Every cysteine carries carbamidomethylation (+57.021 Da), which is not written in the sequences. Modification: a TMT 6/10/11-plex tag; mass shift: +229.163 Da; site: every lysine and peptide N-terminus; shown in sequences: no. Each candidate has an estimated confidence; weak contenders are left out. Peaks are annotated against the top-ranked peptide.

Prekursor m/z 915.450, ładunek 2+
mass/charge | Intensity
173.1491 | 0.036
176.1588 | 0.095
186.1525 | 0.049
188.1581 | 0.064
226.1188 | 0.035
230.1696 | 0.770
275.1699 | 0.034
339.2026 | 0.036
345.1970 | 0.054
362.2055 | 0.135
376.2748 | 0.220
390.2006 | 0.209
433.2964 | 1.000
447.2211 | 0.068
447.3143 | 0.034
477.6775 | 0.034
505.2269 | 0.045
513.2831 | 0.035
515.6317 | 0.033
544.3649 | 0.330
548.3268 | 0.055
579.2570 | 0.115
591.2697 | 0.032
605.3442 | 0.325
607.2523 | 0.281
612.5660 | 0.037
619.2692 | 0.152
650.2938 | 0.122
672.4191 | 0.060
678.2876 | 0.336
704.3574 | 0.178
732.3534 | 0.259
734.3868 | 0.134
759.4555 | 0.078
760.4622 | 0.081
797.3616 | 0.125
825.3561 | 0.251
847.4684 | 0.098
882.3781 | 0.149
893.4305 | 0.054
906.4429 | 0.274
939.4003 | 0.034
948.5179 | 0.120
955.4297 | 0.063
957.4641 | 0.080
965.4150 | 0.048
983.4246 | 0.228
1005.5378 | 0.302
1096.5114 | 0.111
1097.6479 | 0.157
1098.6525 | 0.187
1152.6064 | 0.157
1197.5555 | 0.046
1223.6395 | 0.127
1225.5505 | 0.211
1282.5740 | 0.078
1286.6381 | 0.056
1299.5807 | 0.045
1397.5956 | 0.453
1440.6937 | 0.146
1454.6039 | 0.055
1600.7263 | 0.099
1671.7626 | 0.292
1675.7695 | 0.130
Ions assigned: 376.2748: y1 +K, 433.2964: y2 +G, 548.3268: y3 +D, 605.3442: y4 +G, 734.3868: y5 +E, 847.4684: y6 +L, 948.5179: y7 +T, 1005.5378: y8 +G, 1152.6064: y9 +F, 1223.6395: y10 +A, 1440.6937: y12 +GC, 390.2006: b1 +C, 447.2211: b2 +G, 607.2523: b3 +C, 678.2876: b4 +A, 825.3561: b5 +F, 882.3781: b6 +G, 983.4246: b7 +T, 1096.5114: b8 +L, 1225.5505: b9 +E, 1282.5740: b10 +G, 1397.5956: b11 +D, 965.4150: b7-18, 362.2055: a1, 579.2570: a3, 650.2938: a4, 797.3616: a5, 955.4297: a7, 1197.5555: a9, 906.4429: prec-18^2+, 230.1696: tag ion
Proposed peptide: CGCAFGTLEGDGK (99%)
PTMs: only the fixed ones; Molecular formula: C71[13C]8H126N18[15N]2O25S2; Monoisotopic mass: 1828.8854 Da; Matched intensity: 69%; Source protein: EGF-like domain-containing protein (LRP2, A0ABI8A380); Residues: 2369-2381; Measured neutral mass: 1828.885 Da; Order not fixed by the main ion series: none

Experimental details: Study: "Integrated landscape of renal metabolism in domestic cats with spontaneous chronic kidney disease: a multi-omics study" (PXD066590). This sample is of Felis catus origin. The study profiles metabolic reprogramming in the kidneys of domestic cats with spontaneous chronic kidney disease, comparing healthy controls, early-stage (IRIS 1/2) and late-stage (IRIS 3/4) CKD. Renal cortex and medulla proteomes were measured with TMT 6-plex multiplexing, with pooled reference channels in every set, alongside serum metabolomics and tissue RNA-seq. Conditions of this sample: material: kidney cortex. Protease for the digest: trypsin. The spectra were recorded on Orbitrap Fusion Lumos.